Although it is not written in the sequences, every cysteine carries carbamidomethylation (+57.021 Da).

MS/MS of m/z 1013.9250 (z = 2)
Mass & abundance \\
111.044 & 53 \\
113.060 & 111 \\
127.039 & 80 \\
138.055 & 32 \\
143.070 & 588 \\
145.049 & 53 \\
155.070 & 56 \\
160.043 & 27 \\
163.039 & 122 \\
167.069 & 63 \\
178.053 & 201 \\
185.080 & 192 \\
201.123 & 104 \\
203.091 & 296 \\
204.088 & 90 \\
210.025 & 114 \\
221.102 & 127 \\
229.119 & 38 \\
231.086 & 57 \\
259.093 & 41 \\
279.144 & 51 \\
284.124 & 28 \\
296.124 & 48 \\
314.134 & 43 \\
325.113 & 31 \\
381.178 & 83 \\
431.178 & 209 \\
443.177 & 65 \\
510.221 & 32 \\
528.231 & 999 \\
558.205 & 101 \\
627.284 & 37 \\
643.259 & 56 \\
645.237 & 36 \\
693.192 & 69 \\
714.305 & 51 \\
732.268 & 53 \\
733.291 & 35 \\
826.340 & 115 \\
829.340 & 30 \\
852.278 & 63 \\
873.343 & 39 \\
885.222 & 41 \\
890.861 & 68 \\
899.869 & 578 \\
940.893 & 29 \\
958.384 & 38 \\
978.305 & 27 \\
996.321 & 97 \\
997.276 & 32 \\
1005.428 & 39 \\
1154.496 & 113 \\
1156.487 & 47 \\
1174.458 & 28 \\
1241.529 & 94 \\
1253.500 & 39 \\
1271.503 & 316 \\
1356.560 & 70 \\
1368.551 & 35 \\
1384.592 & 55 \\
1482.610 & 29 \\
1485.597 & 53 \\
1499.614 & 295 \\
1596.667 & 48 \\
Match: DLPSEEDSPREEDPPGEE [90%]
Modifications: none | Formula: C82H123N21O39 | Mass error: +3.3 ppm | Matched intensity: 48% | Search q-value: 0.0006 | From protein: Carbonic anhydrase 9 (CA9, Q16790)
Matched peaks: a2 = 201.123; b2 = 229.119; y2-H2O = 259.093; int. PGE = 284.124; int. PSE-H2O = 296.124; int. PSE = 314.134; int. PPGE = 381.178; y4 = 431.178; int. PSEE = 443.177; y5-H2O = 510.221; y5 = 528.231; int. PSEED = 558.205; y6 = 643.259; int. PSEEDS = 645.237; b8 = 873.343; y16-H2O++ = 890.861; y16++ = 899.869; y10 = 1154.496; y11 = 1241.529; y12 = 1356.560; b12 = 1384.592; y13 = 1485.597; b13 = 1499.614; b14 = 1596.667

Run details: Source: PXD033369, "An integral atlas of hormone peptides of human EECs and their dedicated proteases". Sample origin: Homo sapiens. Lysates: urea lysis, methanol/chloroform peptide extraction; supernatants acidified. Reduction/alkylation, Oasis HLB SPE. Nano-LC C18 (Poroshell 50 cm), 95 min gradient, Orbitrap Exploris 480 DDA, stepped HCD. Sample conditions: genotype: CPE knockout. No protease was used to prepare these peptides. These spectra were measured on Orbitrap Exploris 480.